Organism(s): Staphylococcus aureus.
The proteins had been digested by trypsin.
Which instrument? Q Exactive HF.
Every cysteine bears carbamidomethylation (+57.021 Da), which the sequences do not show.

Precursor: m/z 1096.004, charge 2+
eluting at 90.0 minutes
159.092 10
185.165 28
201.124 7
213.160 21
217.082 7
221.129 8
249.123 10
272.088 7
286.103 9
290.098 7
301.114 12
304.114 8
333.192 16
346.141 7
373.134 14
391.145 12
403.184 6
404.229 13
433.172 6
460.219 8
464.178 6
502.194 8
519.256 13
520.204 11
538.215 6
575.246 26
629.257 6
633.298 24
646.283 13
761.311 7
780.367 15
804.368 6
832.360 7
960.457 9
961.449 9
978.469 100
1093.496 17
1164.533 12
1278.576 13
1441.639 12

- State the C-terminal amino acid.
  That is lysine (K).

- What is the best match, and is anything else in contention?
  VLSSDTFYNADPTFNDAWK [99%]

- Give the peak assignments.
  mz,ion
159.092,imm. W
185.165,a2
201.124,internal LS
213.160,b2
217.082,internal DT
221.129,internal TF-CO
249.123,internal TF
272.088,internal SSD-H2O
286.103,internal SDT-H2O
290.098,internal SSD
301.114,internal NAD
304.114,internal SDT
333.192,y2
391.145,internal SSDT
403.184,internal LSSD
404.229,y3
460.219,internal PTFN
464.178,internal YNAD
519.256,y4
575.246,internal PTFND
633.298,y5
646.283,internal PTFNDA
780.367,y6
960.457,y8-H2O
961.449,y8-NH3
978.469,y8
1093.496,y9
1164.533,y10
1278.576,y11
1441.639,y12

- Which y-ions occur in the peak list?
  y2, y3, y4, y5, y6, y8, y9, y10, y11 and y12.